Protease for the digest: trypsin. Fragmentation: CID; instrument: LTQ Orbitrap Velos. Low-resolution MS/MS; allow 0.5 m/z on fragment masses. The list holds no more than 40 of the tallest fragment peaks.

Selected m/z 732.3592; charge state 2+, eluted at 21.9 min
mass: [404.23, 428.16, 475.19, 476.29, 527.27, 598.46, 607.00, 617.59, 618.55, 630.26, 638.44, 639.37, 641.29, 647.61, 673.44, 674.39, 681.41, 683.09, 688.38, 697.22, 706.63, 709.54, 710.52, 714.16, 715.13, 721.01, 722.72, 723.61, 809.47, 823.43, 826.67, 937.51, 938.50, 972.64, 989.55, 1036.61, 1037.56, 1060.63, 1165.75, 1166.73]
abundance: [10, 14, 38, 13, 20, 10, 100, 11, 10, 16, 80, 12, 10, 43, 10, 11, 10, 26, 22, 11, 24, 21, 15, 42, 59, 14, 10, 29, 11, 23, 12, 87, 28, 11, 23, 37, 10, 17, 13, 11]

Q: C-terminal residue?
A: Lysine [K].

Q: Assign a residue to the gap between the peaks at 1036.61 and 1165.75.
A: Spacing 129.14 -> glutamate (E), residue mass 129.04.

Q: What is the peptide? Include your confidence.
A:
1. VAQEVNNAYAQEK, very strong

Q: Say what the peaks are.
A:
- 404.23: y3
- 428.16: b4
- 475.19: y4
- 476.29: y4 M+1
- 527.27: b5
- 638.44: y5
- 639.37: y5 M+1
- 641.29: b6
- 647.61: y11²⁺
- 683.09: y12²⁺
- 709.54: y6
- 723.61: p-H2O²⁺
- 809.47: b8-NH3
- 823.43: y7
- 826.67: b8
- 937.51: y8
- 938.50: y8 M+1
- 972.64: b9-NH3
- 989.55: b9
- 1036.61: y9
- 1037.56: y9 M+1
- 1060.63: b10
- 1165.75: y10
- 1166.73: y10 M+1

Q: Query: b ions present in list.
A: b4, b5, b6, b8, b9 and b10.